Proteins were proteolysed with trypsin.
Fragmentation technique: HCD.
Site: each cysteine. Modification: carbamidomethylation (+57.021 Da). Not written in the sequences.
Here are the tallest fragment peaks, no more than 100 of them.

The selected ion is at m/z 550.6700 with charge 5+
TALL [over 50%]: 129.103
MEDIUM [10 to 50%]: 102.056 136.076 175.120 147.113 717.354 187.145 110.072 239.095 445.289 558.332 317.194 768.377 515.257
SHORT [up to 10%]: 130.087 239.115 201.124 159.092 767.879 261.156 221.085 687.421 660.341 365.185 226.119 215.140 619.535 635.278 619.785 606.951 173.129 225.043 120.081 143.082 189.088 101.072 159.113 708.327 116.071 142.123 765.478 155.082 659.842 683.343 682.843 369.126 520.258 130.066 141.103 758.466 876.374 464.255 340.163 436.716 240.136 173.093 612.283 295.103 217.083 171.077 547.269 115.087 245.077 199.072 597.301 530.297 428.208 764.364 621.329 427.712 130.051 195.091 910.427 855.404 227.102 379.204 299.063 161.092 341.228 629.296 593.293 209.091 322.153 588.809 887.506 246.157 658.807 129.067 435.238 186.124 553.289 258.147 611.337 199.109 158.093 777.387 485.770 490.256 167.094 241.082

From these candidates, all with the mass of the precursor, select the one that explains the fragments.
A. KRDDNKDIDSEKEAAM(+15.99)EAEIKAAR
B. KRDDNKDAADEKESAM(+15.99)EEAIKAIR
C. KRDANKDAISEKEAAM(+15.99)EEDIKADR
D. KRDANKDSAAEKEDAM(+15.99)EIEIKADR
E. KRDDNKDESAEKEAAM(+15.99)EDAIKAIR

Answer: A
A count of matched b and y ions gives 14 for A, 5 for B, 1 for C, 2 for D and 6 for E.

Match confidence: 90%
Fragment assignments: 102.056 E immonium, 158.093 y1-NH3, 175.120 y1, 246.157 y2, 317.194 y3, 379.204 b6(2+), 427.712 b7-H2O(2+), 428.208 b7-NH3(2+), 436.716 b7(2+), 445.289 y4, 515.257 b4, 547.269 parent-NH3(5+), 553.289 y10(2+), 588.809 y11(2+), 612.283 b5-NH3, 629.296 b5, 658.807 b11(2+), 687.421 y6, 758.466 y7, 855.404 b7-NH3, 887.506 y8